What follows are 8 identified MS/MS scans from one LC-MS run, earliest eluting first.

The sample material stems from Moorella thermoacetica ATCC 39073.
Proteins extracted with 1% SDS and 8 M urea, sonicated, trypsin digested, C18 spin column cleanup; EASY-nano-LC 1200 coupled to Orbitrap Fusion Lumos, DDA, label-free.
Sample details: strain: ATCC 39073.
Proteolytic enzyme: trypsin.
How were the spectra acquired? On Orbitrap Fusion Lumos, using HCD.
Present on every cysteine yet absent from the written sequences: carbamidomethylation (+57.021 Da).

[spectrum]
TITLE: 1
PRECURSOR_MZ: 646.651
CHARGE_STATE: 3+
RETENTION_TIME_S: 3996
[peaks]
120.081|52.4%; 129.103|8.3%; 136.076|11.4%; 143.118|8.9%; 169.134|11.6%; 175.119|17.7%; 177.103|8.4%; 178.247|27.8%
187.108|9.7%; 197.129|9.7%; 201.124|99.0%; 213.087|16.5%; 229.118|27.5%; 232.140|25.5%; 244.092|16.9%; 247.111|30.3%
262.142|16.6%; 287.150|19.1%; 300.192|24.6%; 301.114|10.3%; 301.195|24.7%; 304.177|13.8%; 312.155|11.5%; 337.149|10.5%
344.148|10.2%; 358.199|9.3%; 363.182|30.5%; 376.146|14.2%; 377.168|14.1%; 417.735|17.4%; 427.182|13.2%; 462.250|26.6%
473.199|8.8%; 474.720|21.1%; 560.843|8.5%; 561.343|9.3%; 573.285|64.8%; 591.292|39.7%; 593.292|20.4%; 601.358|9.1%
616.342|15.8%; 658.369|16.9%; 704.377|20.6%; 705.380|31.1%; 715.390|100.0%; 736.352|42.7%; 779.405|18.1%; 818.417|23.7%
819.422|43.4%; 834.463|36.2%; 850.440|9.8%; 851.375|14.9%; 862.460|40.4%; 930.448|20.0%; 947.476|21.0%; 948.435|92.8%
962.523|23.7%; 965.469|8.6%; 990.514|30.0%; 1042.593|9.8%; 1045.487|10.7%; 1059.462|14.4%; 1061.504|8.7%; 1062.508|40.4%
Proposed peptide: FRPSIGGFQPDYPVDDK (prob. 99%)
Assigned peaks: 262.142 (y2), 377.168 (y3), 573.285 (y5), 287.150 (y5(2+)), 736.352 (y6), 851.375 (y7), 948.435 (y8), 474.720 (y8(2+)), 304.177 (b2), 658.369 (b6), 715.390 (b7), 358.199 (b7(2+)), 862.460 (b8), 990.514 (b9), 129.103 (y1-H2O), 1059.462 (y9-NH3), 593.292 (b11-NH3(2+)), 834.463 (a8), 962.523 (a9), 312.155 (internal-PVD), 427.182 (internal-PVDD), 120.081 (imm(F)), 136.076 (imm(Y))
Probable co-eluting peptide: DLDQNLEVMGR, 2+, precursor 645.31. Ions: 175.119 (y1), 229.118 (b2), 232.140 (y2), 344.148 (b3), 363.182 (y3), 462.250 (y4), 591.292 (y5), 704.377 (y6), 818.417 (y7), 1061.504 (y9)

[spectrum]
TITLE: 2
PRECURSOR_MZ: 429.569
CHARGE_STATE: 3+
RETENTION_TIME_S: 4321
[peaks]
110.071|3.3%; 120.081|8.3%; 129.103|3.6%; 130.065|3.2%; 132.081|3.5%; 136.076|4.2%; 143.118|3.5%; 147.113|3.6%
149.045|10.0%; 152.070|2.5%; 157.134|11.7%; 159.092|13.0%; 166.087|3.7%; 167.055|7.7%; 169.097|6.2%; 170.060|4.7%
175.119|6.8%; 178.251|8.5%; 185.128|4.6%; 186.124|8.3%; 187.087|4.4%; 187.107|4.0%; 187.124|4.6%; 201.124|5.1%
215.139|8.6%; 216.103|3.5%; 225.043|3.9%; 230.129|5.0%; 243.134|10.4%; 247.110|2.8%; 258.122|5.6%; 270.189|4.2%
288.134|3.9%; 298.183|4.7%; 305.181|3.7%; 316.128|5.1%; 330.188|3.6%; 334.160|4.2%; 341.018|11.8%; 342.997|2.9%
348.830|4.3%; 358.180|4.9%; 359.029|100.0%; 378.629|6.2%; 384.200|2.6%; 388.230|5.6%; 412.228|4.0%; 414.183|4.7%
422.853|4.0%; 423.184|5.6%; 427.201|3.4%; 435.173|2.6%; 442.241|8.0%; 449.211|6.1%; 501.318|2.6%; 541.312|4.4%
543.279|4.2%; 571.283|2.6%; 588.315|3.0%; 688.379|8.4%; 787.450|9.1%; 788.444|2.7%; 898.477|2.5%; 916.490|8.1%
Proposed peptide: LAWEVFVHSAK (prob. 99%)
Assigned peaks: 147.113 (y1), 305.181 (y3), 442.241 (y4), 541.312 (y5), 688.379 (y6), 787.450 (y7), 916.490 (y8), 185.128 (b2), 129.103 (y1-H2O), 201.124 (y2-NH3), 898.477 (y8-H2O), 543.279 (y9-NH3(2+)), 157.134 (a2), 110.071 (imm(H)), 120.081 (imm(F)), 159.092 (imm(W))

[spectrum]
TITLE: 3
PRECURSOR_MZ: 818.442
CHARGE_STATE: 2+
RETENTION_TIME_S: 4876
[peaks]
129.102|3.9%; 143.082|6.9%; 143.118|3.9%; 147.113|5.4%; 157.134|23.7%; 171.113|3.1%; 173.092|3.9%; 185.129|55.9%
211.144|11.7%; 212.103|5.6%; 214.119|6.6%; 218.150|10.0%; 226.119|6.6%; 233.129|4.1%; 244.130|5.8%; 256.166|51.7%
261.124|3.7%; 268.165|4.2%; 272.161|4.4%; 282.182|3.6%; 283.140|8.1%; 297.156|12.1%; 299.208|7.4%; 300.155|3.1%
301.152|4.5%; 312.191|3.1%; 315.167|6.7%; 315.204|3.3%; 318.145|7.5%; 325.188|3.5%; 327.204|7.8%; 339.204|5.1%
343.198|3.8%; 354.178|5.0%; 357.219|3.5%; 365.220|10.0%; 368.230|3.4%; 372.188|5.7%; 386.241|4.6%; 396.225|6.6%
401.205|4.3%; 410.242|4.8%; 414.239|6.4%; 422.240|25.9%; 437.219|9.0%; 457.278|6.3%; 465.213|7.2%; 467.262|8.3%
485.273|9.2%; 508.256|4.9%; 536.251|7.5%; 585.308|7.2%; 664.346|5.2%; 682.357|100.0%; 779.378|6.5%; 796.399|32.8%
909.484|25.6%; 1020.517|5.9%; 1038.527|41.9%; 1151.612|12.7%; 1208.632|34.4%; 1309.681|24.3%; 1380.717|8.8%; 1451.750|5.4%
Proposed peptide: IAAATGIELNPYGFAK (prob. 99%)
Assigned peaks: 147.113 (y1), 218.150 (y2), 365.220 (y3), 422.240 (y4), 585.308 (y5), 682.357 (y6), 796.399 (y7), 909.484 (y8), 1038.527 (y9), 1151.612 (y10), 1208.632 (y11), 1309.681 (y12), 1380.717 (y13), 1451.750 (y14), 185.129 (b2), 256.166 (b3), 327.204 (b4), 485.273 (b6), 129.102 (y1-H2O), 779.378 (y7-NH3), 1020.517 (y9-H2O), 410.242 (b5-H2O), 467.262 (b6-H2O), 157.134 (a2), 299.208 (a4), 457.278 (a6), 143.082 (internal-AA), 143.118 (internal-GI-CO), 171.113 (internal-GI), 173.092 (internal-AT), 212.103 (internal-NP), 214.119 (internal-AAA), 226.119 (internal-AAT-H2O), 233.129 (internal-PY-CO), 244.130 (internal-AAT), 261.124 (internal-PY), 272.161 (internal-TGI), 300.155 (internal-GIE), 301.152 (internal-AATG), 315.167 (internal-AAAT), 318.145 (internal-PYG), 325.188 (internal-LNP), 343.198 (internal-ATGI), 401.205 (internal-TGIE), 465.213 (internal-PYGF), 536.251 (internal-PYGFA)

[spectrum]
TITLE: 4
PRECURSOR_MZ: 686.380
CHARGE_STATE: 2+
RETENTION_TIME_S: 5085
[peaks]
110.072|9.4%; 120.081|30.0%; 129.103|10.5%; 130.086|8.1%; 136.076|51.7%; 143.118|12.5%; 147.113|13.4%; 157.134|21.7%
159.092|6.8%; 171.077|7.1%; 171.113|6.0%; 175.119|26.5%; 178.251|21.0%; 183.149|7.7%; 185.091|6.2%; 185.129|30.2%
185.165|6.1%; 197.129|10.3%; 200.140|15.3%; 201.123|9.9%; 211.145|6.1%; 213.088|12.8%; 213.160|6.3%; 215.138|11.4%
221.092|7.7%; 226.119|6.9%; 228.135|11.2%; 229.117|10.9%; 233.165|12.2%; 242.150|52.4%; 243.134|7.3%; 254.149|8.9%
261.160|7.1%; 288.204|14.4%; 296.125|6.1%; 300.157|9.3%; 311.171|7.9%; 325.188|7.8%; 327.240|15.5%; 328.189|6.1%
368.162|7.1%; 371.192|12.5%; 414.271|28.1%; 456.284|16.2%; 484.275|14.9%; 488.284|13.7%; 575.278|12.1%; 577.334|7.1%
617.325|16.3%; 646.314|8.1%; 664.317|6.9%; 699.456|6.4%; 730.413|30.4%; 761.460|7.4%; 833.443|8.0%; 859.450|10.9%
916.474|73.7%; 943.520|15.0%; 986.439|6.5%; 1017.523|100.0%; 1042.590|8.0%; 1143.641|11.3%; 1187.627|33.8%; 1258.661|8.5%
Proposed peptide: LAGLTGELEAELR (prob. 99%)
Assigned peaks: 175.119 (y1), 288.204 (y2), 488.284 (y4), 617.325 (y5), 730.413 (y6), 859.450 (y7), 916.474 (y8), 1017.523 (y9), 1187.627 (y11), 1258.661 (y12), 185.129 (b2), 242.150 (b3), 456.284 (b5), 157.134 (a2), 143.118 (internal-GL-CO), 171.113 (internal-GL), 197.129 (internal-LT-H2O), 215.138 (internal-LT), 243.134 (internal-EL), 300.157 (internal-GEL)

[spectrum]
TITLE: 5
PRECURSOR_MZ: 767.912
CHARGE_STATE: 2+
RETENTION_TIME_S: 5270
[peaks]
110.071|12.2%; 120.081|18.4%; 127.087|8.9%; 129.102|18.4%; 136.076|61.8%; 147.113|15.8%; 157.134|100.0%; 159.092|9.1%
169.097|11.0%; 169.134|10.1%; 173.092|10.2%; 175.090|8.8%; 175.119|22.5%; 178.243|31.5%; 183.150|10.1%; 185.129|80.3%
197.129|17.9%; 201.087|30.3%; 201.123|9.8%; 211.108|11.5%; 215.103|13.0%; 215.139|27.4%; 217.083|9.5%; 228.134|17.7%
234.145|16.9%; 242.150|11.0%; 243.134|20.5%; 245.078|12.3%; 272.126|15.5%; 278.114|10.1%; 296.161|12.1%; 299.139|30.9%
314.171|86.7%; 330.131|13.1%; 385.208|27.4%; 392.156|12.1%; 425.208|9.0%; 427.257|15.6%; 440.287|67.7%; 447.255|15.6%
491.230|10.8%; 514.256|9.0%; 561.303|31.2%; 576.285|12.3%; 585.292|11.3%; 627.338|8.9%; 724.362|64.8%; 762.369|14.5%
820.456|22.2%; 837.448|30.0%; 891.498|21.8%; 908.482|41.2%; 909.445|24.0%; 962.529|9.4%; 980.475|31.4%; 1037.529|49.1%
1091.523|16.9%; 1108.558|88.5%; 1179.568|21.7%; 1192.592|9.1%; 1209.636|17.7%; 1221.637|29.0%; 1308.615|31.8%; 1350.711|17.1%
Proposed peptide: AIEIAEAIYNNVSK (prob. 99%)
Assigned peaks: 147.113 (y1), 234.145 (y2), 447.255 (y4), 561.303 (y5), 724.362 (y6), 837.448 (y7), 908.482 (y8), 1037.529 (y9), 1108.558 (y10), 1221.637 (y11), 1350.711 (y12), 185.129 (b2), 314.171 (b3), 427.257 (b4), 627.338 (b6), 129.102 (y1-H2O), 1091.523 (y10-NH3), 296.161 (b3-H2O), 157.134 (a2), 173.092 (internal-AE-CO), 201.087 (internal-AE), 215.139 (internal-IE-CO), 243.134 (internal-IE), 272.126 (internal-AEA), 278.114 (internal-YN), 385.208 (internal-IAEA), 392.156 (internal-YNN), 136.076 (imm(Y))
Probable co-eluting peptide: VQEAQAFWQSWR, 2+, precursor 768.38. Ions: 175.119 (y1), 228.134 (b2), 762.369 (y5), 980.475 (y7), 1179.568 (y9), 1308.615 (y10)

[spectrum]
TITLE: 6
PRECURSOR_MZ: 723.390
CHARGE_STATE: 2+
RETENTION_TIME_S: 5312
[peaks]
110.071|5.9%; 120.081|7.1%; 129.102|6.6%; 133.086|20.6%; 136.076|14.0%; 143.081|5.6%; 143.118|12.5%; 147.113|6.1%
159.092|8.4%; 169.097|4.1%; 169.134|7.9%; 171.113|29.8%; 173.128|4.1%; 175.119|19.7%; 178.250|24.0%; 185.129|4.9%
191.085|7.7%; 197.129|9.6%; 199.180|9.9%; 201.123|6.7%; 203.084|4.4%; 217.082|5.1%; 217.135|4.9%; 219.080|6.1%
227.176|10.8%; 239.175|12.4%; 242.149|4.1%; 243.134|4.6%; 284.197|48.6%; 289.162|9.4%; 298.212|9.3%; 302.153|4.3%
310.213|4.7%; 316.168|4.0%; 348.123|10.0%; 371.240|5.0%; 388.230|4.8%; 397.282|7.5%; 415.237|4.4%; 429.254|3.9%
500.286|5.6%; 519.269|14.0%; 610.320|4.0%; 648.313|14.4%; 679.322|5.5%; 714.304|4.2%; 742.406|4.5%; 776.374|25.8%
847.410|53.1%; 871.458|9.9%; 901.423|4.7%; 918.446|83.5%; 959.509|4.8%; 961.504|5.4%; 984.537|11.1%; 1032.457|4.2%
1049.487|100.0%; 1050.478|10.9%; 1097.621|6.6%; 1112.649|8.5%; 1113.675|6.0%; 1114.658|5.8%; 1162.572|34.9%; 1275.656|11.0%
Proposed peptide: VALLMAAQEMVNR (prob. 90%)
Assigned peaks: 175.119 (y1), 289.162 (y2), 388.230 (y3), 519.269 (y4), 648.313 (y5), 776.374 (y6), 847.410 (y7), 918.446 (y8), 1049.487 (y9), 1162.572 (y10), 1275.656 (y11), 171.113 (b2), 284.197 (b3), 397.282 (b4), 901.423 (y8-NH3), 1032.457 (y9-NH3), 143.118 (a2), 143.081 (internal-AA), 185.129 (internal-AL), 199.180 (internal-LL-CO), 203.084 (internal-MA), 227.176 (internal-LL), 298.212 (internal-ALL), 316.168 (internal-LMA), 429.254 (internal-ALLM)

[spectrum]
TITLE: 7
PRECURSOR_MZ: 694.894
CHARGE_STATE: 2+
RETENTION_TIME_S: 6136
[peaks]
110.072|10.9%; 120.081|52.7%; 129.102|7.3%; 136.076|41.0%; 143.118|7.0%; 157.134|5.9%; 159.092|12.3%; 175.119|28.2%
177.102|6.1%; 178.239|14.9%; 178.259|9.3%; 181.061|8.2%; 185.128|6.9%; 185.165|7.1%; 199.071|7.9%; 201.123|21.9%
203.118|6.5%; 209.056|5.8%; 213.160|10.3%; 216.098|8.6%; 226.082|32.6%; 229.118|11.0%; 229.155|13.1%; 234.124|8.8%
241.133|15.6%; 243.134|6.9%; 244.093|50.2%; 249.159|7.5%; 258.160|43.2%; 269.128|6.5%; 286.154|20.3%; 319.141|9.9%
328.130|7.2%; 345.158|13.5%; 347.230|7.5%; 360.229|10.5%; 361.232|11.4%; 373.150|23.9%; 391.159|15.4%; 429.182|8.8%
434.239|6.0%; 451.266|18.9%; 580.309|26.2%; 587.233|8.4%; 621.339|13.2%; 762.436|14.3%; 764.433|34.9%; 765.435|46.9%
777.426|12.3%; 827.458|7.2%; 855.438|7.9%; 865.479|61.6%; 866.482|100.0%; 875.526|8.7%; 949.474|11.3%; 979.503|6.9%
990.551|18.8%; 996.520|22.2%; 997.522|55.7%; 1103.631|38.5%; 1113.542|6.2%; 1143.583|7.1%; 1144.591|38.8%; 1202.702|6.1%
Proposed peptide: WVIDITNSISIK (prob. 90%)
Assigned peaks: 347.230 (y3), 762.436 (y7), 875.526 (y8), 990.551 (y9), 1103.631 (y10), 1202.702 (y11), 286.154 (b2), 129.102 (y1-H2O), 258.160 (a2), 159.092 (imm(W))
Probable co-eluting peptide: ENFMTAIEYLR, 2+, precursor 693.84. Ions: 175.119 (y1), 244.093 (b2), 391.159 (b3), 451.266 (y3), 580.309 (y4), 764.433 (y6), 865.479 (y7), 996.520 (y8), 1143.583 (y9)

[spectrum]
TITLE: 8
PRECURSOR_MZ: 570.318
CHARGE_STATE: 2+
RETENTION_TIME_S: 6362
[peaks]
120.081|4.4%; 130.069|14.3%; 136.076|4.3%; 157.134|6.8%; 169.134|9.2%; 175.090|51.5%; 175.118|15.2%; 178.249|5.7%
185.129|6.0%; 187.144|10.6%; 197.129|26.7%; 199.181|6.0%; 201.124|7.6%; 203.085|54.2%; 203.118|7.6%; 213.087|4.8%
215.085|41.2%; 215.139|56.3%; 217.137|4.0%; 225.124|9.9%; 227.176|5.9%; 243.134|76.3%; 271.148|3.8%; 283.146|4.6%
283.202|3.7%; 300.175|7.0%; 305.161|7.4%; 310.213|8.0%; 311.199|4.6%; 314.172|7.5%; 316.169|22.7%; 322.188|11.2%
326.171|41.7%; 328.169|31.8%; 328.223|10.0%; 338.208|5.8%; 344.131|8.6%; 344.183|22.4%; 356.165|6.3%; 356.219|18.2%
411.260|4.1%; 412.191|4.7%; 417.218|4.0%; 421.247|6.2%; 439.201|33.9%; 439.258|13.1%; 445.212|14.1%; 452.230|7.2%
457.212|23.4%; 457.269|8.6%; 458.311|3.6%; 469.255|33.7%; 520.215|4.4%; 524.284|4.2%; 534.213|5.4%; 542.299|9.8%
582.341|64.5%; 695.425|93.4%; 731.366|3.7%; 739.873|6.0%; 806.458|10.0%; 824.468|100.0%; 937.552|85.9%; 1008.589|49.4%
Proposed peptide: MALEILFFR (prob. 99%)
Assigned peaks: 175.118 (y1), 322.188 (y2), 469.255 (y3), 582.341 (y4), 695.425 (y5), 824.468 (y6), 937.552 (y7), 1008.589 (y8), 203.085 (b2), 316.169 (b3), 445.212 (b4), 305.161 (y2-NH3), 452.230 (y3-NH3), 806.458 (y6-H2O), 175.090 (a2), 417.218 (a4), 157.134 (internal-AL-CO), 185.129 (internal-AL), 199.181 (internal-IL-CO), 215.139 (internal-LE-CO), 225.124 (internal-LE-H2O), 227.176 (internal-IL), 243.134 (internal-LE), 314.172 (internal-ALE), 338.208 (internal-LEI-H2O), 356.219 (internal-LEI), 120.081 (imm(F))